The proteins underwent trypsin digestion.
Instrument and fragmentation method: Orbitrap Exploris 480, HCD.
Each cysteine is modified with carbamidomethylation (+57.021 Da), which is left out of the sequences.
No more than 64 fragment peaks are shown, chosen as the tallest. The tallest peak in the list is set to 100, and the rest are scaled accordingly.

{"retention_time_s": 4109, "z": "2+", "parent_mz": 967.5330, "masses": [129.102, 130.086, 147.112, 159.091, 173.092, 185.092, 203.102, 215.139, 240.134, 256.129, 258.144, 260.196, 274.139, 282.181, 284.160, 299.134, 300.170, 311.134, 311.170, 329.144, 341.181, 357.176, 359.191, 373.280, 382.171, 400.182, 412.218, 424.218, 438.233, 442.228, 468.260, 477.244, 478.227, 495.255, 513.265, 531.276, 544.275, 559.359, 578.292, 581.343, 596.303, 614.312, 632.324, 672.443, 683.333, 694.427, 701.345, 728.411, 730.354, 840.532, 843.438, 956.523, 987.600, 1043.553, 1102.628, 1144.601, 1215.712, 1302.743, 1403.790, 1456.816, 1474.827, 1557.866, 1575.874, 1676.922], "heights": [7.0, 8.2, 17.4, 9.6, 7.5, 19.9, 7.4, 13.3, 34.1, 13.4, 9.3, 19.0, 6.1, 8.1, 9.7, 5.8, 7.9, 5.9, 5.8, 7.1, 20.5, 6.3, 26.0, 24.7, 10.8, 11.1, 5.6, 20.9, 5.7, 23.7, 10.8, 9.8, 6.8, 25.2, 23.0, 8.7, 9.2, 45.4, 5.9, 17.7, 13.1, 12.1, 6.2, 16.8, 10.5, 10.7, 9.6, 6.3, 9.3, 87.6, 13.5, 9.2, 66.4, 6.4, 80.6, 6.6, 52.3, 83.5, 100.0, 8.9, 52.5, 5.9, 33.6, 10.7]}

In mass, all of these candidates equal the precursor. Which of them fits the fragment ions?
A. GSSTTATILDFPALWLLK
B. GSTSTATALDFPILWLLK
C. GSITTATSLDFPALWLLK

C, namely GSITTATSLDFPALWLLK. Matched fragment ions of the b and y series: 9 for A, 5 for B and 18 for C.

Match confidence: 0.99
Annotation:
147.112 y1
260.196 y2
373.280 y3
559.359 y4
672.443 y5
840.532 y7
987.600 y8
1102.628 y9
1215.712 y10
1302.743 y11
1403.790 y12
1474.827 y13
1575.874 y14
1676.922 y15
258.144 b3
359.191 b4
531.276 b6
632.324 b7
129.102 y1-18
130.086 y1-17
1456.816 y13-18
1557.866 y14-18
240.134 b3-18
341.181 b4-18
442.228 b5-18
513.265 b6-18
614.312 b7-18
701.345 b8-18
173.092 internal TA
185.092 internal TT-18
203.102 internal TT
215.139 internal IT
256.129 internal TTA-18
274.139 internal TTA
282.181 internal PAL
300.170 internal LW
468.260 internal PALW
581.343 internal PALWL
694.427 internal PALWLL
159.091 Imm-W